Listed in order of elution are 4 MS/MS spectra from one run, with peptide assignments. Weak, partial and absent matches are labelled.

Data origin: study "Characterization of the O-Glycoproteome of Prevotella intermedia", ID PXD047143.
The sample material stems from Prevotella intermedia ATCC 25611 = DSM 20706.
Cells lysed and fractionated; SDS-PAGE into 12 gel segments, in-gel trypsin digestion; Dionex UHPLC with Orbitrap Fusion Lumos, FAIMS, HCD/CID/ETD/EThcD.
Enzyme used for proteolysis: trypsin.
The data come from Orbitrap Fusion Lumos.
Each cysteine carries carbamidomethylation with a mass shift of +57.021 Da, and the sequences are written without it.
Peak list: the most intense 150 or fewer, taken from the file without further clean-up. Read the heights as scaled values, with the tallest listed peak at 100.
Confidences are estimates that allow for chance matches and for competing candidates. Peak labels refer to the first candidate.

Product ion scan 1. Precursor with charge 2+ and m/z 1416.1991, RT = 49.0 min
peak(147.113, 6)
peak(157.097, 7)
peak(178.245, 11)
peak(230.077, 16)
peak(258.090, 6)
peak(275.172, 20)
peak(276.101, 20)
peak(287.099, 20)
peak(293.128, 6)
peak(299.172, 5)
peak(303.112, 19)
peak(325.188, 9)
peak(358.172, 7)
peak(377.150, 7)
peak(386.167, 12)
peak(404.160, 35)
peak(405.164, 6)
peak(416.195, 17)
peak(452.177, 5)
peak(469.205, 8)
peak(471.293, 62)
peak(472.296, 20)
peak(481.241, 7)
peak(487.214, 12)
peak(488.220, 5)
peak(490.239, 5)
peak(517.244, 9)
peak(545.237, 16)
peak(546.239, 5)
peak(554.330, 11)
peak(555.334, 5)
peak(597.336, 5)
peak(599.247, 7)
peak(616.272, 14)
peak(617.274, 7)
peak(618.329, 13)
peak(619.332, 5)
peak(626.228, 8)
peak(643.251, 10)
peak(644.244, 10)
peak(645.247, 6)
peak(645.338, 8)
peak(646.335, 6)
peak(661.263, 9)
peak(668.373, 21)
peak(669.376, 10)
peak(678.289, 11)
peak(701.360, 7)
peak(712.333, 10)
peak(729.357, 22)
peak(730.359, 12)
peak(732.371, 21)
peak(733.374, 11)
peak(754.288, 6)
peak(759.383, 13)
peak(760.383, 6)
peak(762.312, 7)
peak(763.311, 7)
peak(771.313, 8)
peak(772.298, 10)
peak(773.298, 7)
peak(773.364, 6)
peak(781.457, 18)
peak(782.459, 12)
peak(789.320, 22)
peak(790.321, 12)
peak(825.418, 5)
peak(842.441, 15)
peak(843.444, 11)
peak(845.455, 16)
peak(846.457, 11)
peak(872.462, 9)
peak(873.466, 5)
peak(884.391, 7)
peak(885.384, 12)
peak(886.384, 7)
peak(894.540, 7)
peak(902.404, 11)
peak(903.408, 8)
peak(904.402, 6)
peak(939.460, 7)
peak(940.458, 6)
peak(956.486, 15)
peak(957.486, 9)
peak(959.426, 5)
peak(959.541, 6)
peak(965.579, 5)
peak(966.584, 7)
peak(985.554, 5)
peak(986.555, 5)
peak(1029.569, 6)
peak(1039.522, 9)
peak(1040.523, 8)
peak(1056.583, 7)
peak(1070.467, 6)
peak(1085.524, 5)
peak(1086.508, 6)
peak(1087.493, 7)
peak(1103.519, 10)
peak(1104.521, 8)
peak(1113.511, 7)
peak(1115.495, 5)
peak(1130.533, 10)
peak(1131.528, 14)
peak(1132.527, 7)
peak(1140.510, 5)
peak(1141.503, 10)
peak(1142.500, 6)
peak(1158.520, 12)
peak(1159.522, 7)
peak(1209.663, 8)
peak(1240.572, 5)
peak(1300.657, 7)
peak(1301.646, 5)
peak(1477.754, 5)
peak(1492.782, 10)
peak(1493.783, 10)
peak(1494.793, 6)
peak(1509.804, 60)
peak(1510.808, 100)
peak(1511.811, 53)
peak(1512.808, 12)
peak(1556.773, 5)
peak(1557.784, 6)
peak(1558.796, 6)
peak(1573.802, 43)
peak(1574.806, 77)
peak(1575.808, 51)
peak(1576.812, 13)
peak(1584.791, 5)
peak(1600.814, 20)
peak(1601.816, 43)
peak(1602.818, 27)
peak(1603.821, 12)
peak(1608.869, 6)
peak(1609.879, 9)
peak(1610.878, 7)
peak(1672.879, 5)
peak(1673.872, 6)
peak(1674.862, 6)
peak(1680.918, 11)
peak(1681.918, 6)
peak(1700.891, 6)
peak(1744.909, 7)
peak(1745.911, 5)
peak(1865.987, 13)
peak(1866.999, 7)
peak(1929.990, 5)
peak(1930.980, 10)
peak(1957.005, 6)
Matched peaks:
  147.11 y1
  275.17 y3
  471.29 y5
  472.30 y5 13C
  554.33 y6-CH4SO
  555.33 y6-CH4SO 13C
  618.33 y6
  619.33 y6 13C
  668.37 y7-CH4SO
  669.38 y7-CH4SO 13C
  701.36 y13-H2O 2+
  732.37 y7
  733.37 y7 13C
  781.46 y8-CH4SO
  782.46 y8-CH4SO 13C
  845.46 y8
  846.46 y8 13C
  872.46 y17 2+
  894.54 y9-CH4SO
  956.49 y19-NH3 2+
  965.58 y10-CH4SO
  1029.57 y10
  1509.80 y15-CH4SO
  1510.81 y15-CH4SO 13C
  1511.81 y15-CH4SO 13C2
  1512.81 y15-CH4SO 13C3
  1556.77 y15-NH3
  1557.78 y15-NH3 13C
  1558.80 y15-NH3 13C2
  1573.80 y15
  1574.81 y15 13C
  1575.81 y15 13C2
  1576.81 y15 13C3
  1608.87 y16-CH4SO
  1609.88 y16-CH4SO 13C
  1610.88 y16-CH4SO 13C2
  1672.88 y16
  1673.87 y16 13C
  1674.86 y16 13C2
Peptide matches:
  NEGITM(ox)QIGQAVPGFNEALLNM(ox)PVGAK 0.90
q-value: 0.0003

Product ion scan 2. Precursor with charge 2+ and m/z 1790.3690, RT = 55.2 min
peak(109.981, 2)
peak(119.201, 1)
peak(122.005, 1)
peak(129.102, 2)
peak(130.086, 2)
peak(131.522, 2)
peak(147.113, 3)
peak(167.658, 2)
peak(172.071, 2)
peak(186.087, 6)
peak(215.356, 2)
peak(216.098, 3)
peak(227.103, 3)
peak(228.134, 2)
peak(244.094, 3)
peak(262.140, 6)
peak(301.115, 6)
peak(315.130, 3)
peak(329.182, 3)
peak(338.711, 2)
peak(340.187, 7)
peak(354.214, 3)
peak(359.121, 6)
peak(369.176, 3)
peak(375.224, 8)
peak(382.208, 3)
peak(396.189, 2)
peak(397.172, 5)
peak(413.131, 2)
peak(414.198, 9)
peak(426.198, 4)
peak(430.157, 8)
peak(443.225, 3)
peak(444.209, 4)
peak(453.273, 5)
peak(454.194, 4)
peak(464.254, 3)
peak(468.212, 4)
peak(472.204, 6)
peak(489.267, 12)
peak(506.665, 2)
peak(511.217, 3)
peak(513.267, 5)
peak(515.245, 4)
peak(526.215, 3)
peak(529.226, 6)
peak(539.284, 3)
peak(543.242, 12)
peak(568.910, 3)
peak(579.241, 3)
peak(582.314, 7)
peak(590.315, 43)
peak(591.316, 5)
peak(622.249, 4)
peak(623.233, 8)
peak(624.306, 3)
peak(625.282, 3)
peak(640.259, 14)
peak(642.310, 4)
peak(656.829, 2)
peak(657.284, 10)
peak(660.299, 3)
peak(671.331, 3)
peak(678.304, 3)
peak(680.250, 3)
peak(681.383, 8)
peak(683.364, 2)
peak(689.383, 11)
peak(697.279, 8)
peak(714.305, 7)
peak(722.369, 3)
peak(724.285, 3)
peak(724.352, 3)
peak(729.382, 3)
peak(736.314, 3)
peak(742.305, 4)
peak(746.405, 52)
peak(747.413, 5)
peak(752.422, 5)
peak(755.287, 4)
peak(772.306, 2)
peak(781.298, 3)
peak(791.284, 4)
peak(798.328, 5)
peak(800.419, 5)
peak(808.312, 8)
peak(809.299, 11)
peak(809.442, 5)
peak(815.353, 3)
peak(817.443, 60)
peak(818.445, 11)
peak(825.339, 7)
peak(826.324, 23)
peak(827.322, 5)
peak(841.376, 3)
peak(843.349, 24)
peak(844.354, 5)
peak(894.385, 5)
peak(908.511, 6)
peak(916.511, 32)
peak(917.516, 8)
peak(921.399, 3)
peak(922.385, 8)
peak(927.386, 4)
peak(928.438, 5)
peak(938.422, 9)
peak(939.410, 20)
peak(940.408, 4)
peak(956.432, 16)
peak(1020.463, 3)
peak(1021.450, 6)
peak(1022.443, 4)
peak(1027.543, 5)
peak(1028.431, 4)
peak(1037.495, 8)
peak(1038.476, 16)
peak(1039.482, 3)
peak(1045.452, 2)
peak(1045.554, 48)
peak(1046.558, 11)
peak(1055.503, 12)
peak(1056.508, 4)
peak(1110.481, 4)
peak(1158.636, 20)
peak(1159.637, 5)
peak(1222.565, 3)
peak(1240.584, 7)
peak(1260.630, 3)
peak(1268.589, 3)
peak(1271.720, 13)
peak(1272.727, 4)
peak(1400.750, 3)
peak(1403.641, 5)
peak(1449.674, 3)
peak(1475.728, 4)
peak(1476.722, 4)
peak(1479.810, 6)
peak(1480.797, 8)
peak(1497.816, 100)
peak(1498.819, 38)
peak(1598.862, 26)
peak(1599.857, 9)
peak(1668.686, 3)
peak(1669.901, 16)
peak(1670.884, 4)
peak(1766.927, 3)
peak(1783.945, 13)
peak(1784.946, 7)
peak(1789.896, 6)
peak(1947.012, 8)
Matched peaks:
  129.10 y1-H2O
  130.09 y1-NH3
  147.11 y1
  172.07 int(NG)
  186.09 b2
  216.10 int(TN)
  227.10 int(PE)
  228.13 int(LN)
  244.09 int(NE)
  262.14 y2
  301.12 int(NGE)
  315.13 b3
  329.18 int(TNL)
  340.19 int(PEL)
  359.12 int(NED)
  375.22 y3
  413.13 b4-NH3
  414.20 int(LNGE)
  430.16 b4
  444.21 int(TNLD)
  453.27 int(PELI)
  472.20 int(NEDL)
  489.27 y4
  515.25 a5
  526.22 b5-NH3
  543.24 b5
  582.31 int(PELIE)
  590.32 y5
  591.32 y5 13C
  640.26 b6-NH3
  657.28 b6
  681.38 int(PELIEV)
  689.38 y6
  697.28 b7-NH3
  714.31 b7
  729.38 y7-NH3
  746.41 y7
  747.41 y7 13C
  800.42 y8-NH3
  815.35 a8
  817.44 y8
  818.45 y8 13C
  825.34 b8-H2O
  826.32 b8-NH3
  827.32 b8-NH3 13C
  843.35 b8
  844.35 b8 13C
  916.51 y9
  917.52 y9 13C
  928.44 a9
  938.42 b9-H2O
  939.41 b9-NH3
  940.41 b9-NH3 13C
  956.43 b9
  1027.54 y10-H2O
  1037.50 b10-H2O
  1038.48 b10-NH3
  1039.48 b10-NH3 13C
  1045.55 y10
  1046.56 y10 13C
  1055.50 b10
  1056.51 b10 13C
  1158.64 y11
  1159.64 y11 13C
  1222.57 b12-H2O
  1240.58 b12
  1271.72 y12
  1272.73 y12 13C
  1403.64 b13
  1479.81 y14-H2O
  1480.80 y14-NH3
  1497.82 y14
  1498.82 y14 13C
  1598.86 y15
  1599.86 y15 13C
  1669.90 y16
  1766.93 y17-NH3
  1783.95 y17
  1784.95 y17 13C
  1947.01 y18
Peptide matches:
  ANEDLNGEIVGQYTEYNATPELIEVAGVTNLDK 0.99
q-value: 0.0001

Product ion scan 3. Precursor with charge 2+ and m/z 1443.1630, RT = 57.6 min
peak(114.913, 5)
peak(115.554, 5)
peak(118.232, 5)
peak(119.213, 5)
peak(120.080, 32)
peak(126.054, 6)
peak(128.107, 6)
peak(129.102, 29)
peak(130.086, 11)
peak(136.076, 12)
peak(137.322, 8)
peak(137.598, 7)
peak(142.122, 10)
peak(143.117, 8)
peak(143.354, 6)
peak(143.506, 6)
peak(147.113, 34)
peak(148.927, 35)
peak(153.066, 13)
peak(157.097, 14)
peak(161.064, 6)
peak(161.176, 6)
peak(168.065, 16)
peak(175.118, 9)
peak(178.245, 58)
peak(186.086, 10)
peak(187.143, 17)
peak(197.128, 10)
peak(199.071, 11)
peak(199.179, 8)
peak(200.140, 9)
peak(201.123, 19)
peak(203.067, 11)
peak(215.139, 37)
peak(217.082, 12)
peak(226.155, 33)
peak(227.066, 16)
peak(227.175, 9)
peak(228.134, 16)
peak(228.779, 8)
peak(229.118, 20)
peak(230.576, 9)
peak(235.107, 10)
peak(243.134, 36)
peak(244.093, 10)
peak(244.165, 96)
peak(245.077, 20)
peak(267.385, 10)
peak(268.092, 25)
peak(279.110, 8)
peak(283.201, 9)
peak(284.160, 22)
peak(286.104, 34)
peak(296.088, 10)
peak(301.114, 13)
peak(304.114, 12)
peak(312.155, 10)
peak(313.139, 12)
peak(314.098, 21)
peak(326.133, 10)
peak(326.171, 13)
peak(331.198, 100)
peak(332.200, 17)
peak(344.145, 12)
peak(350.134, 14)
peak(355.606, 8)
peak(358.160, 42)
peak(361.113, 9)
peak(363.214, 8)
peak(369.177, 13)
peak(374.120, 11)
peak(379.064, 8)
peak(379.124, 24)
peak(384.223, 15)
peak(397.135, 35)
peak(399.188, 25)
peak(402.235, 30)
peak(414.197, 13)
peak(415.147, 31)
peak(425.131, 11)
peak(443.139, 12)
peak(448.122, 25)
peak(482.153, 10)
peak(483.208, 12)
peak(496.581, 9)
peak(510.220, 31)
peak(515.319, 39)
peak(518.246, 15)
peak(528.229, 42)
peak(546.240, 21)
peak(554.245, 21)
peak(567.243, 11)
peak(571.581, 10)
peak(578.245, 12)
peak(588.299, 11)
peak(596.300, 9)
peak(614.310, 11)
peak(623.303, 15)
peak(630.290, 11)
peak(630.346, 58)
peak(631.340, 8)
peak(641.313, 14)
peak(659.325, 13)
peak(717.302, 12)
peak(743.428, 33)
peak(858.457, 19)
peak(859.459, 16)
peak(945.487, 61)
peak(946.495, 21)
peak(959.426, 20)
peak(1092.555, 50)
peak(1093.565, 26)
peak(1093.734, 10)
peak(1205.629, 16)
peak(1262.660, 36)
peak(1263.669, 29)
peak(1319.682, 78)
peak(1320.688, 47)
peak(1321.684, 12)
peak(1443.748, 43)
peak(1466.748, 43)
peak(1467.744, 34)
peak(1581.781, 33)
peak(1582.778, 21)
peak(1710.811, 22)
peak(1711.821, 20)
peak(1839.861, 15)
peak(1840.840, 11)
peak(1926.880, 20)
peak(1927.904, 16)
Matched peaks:
  120.08 imm(F)
  129.10 y1-H2O
  130.09 y1-NH3
  147.11 y1
  186.09 int(GQ)
  199.07 int(SE-H2O)
  201.12 int(DI-CO)
  203.07 int(DS)
  215.14 a2
  217.08 int(SE)
  226.16 y2-H2O
  227.07 int(ED-H2O)
  228.13 int(GGL)
  229.12 int(DI)
  235.11 int(FS)
  243.13 b2
  244.09 int(QD)
  244.17 y2
  245.08 int(ED)
  286.10 int(DST-H2O)
  301.11 int(GQD)
  304.11 int(DST)
  331.20 y3
  332.20 y3 13C
  344.15 int(DID)
  350.13 int(FSD)
  358.16 b3
  374.12 int(EED)
  384.22 y4-H2O
  402.24 y4
  414.20 int(LGQD)
  515.32 y5
  518.25 a5
  528.23 b5-H2O
  546.24 b5
  630.35 y6
  641.31 b6-H2O
  659.33 b6
  743.43 y7
  858.46 y8
  859.46 y8 13C
  945.49 y9
  946.50 y9 13C
  959.43 b9
  1092.56 y10
  1093.57 y10 13C
  1205.63 y11
  1262.66 y12
  1263.67 y12 13C
  1319.68 y13
  1320.69 y13 13C
  1321.68 y13 13C2
  1466.75 y14
  1467.74 y14 13C
  1581.78 y15
  1582.78 y15 13C
  1710.81 y16
  1711.82 y16 13C
  1839.86 y17
  1926.88 y18
Peptide matches:
  IEDSTLGQDSEEDFGGLFSDIDLASPK 0.99
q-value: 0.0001

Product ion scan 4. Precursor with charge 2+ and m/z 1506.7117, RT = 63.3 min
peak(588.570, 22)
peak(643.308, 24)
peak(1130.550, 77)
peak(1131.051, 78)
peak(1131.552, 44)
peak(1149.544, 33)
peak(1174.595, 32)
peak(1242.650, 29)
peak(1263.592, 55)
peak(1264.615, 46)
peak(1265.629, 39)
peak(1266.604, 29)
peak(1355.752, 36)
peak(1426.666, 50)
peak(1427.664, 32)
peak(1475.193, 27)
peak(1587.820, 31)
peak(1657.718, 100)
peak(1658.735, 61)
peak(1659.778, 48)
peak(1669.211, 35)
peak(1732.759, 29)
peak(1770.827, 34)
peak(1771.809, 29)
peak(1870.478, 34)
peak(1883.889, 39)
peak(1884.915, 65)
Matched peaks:
  643.31 b6-H2O
  1149.54 y10
  1242.65 b11
  1263.59 y11
  1426.67 y12
  1427.66 y12 13C
  1657.72 y14
  1658.74 y14 13C
  1770.83 y15
  1883.89 y16
Peptide matches:
  AM(ox)TLDLPELELLCAYNNEMAELDLSK 0.60